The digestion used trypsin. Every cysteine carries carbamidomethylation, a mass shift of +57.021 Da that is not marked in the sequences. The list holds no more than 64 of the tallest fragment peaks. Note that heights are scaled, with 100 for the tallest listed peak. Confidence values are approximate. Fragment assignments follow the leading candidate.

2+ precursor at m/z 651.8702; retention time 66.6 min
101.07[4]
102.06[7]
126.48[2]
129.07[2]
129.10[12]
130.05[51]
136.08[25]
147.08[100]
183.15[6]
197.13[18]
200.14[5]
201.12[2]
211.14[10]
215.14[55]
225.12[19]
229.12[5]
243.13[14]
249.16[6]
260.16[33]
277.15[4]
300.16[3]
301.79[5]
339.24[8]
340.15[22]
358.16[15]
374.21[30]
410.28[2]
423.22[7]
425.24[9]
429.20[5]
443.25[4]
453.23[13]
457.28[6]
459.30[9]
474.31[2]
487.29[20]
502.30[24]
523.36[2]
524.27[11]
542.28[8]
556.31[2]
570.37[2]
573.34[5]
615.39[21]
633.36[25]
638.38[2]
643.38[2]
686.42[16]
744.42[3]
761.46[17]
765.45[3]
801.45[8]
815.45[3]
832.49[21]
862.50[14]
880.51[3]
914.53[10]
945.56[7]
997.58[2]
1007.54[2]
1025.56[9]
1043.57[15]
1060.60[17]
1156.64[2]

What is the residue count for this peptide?
Its length is 11 residues.

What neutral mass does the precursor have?
1301.726 Da = 2 × (m/z − 1.00728).

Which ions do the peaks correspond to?
  101.07 imm Q
  102.06 a1
  129.07 y1-H2O
  130.05 y1-NH3
  136.08 imm Y
  147.08 y1
  183.15 internal PI-CO
  200.14 internal AK
  201.12 internal LD-CO
  211.14 internal PI
  215.14 a2
  225.12 b2-H2O
  229.12 internal LD
  243.13 b2
  249.16 internal IY-CO
  260.16 y2
  277.15 internal IY
  300.16 internal DLA
  339.24 internal KPI
  340.15 b3-H2O
  358.16 b3
  374.21 internal PIY
  410.28 internal LAKP
  423.22 y3
  453.23 b4-H2O
  487.29 internal PIYL
  502.30 internal KPIY
  524.27 b5-H2O
  542.28 b5
  633.36 y5
  744.42 y6-NH3
  761.46 y6
  832.49 y7
  862.50 b8-H2O
  880.51 b8
  1025.56 b9-H2O
  1043.57 b9
  1060.60 y9

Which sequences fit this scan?
ELDLAKPIYLQ (99%)

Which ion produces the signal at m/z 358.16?
The peak at m/z 358.16 is assigned to b3, which represents the first 3 residues (ELD), charge 1+.

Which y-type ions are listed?
y1, y2, y3, y5, y6, y7 and y9.

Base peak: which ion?
The m/z 147.08 peak is y1, meaning the last residue (Q), charge 1+.

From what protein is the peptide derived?
S-adenosylmethionine synthase (SMACR_04316, A0A8S8ZY57), residues 362 to 372.